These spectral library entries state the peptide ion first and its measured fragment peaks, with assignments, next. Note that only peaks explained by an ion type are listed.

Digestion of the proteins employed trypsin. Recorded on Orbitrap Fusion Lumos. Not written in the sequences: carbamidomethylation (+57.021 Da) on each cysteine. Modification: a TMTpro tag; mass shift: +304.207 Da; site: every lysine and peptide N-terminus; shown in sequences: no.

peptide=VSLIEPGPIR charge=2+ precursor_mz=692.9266
539.33 [100][y5] 404.28 [34][b1] 846.52 [32][b5] 522.30 [26][y5-17]
604.40 [20][b3] 305.21 [19][cleaved tag] 376.29 [17][a1] 717.48 [17][b4]
981.57 [13][y9] 368.23 [11][y3-17] 491.32 [11][b2]
Confidence: 0.99